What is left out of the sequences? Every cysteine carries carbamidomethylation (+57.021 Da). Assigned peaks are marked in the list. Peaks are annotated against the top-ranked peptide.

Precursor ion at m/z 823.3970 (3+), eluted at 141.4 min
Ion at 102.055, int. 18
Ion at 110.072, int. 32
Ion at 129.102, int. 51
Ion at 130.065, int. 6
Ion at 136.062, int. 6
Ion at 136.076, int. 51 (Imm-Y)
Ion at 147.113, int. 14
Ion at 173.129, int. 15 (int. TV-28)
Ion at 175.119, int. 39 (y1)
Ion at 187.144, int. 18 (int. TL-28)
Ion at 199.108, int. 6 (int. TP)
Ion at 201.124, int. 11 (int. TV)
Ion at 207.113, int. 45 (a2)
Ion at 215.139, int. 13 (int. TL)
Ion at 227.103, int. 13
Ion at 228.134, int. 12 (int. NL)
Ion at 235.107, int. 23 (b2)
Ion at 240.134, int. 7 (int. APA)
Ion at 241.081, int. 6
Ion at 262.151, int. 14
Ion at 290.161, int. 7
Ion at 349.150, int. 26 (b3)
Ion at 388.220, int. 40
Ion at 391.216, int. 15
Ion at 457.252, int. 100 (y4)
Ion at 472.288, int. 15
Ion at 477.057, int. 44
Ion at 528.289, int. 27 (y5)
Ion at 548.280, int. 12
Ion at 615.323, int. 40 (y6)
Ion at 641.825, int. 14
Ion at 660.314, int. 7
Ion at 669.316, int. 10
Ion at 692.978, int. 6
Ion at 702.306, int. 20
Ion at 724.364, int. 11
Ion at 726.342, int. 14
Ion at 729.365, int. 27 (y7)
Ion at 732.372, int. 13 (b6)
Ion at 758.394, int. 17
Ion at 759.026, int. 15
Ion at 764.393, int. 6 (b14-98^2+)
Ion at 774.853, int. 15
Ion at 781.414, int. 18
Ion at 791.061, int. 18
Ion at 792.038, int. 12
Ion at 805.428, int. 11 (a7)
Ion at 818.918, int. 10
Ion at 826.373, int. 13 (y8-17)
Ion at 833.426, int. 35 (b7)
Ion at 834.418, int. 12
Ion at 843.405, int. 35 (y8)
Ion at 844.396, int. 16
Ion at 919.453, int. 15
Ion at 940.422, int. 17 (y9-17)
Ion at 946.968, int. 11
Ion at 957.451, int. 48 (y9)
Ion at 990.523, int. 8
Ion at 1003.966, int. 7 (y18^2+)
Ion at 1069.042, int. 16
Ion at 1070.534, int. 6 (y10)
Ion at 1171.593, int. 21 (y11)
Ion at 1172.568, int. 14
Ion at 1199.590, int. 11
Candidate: AYNLNRTPS[Phospho]TVTLNNNSAPANR
How sure: tentative
Other candidates: AYNLNRTPST[Phospho]VTLNNNSAPANR [doubtful]
Protein: Kinase D-interacting substrate of 220 kDa (KIDINS220, Q9ULH0); Taxon: Homo sapiens; Measured neutral mass: 2467.169 Da

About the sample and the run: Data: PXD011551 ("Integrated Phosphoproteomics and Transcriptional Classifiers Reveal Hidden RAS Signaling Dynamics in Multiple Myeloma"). The sample under study is from Homo sapiens. Recorded for this sample: health: multiple myeloma; strain: MM.1S; extract: phosphopeptide enrichment (Fe3+-IMAC). The digestion used trypsin. For these measurements the instrument was Q Exactive Plus and fragmentation was done by HCD.